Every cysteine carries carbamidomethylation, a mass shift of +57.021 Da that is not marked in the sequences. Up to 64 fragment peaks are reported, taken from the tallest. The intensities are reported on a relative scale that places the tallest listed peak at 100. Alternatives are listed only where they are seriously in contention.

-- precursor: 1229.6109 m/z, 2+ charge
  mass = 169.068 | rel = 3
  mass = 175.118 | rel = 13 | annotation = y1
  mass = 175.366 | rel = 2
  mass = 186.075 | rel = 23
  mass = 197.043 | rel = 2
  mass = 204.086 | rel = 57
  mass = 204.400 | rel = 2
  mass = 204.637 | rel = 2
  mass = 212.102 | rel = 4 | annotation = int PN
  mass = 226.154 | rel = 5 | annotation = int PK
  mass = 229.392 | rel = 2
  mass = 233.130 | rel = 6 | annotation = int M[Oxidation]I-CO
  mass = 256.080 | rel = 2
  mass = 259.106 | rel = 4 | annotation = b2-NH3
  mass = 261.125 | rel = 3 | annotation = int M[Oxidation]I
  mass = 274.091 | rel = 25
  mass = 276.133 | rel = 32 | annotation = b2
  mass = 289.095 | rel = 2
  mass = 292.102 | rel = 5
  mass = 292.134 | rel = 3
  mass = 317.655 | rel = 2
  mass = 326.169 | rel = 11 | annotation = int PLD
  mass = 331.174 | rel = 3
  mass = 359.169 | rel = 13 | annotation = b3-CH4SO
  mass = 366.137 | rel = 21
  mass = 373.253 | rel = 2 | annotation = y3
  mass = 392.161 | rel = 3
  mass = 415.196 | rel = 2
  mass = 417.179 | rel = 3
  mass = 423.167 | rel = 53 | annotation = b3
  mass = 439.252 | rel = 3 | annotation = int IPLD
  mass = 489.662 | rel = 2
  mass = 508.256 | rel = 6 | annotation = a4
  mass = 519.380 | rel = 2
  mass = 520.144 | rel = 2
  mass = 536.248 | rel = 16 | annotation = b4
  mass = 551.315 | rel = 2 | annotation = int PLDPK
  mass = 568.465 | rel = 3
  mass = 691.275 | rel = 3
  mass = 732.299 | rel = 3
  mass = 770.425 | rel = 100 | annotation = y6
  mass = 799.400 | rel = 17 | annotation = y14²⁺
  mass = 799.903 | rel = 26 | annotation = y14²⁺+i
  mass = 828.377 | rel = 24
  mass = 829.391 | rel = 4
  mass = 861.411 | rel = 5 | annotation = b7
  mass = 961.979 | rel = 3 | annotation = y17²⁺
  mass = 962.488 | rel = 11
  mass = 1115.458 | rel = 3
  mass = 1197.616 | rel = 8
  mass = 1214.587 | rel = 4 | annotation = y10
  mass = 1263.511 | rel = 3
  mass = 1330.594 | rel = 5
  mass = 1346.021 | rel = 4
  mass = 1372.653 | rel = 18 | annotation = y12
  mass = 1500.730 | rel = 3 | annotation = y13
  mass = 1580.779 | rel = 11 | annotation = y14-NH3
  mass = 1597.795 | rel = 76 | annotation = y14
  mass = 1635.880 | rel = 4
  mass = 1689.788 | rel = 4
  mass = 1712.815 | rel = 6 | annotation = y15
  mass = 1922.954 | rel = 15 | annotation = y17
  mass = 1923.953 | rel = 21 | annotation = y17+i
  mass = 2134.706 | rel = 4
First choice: FQM[Oxidation]IPLDPKGTSQNDPNWVVR
P(correct): 0.99
Modifications: oxidation on M3; Molecular formula: C109H168N30O33S; Intensity explained: 65%; Precursor neutral mass: 2457.207 Da; Stretches of unproven order: F1-Q2, P5-L6, G10-T11, S12-D15, P16-W18

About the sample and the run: The sample was sourced from Homo sapiens. Conditions of this sample: strain: MDA-MB-231; material: conditioned medium (secretome); method: SILAC, Q Exactive. Peptides were generated by digestion with trypsin. The method of fragmentation was HCD.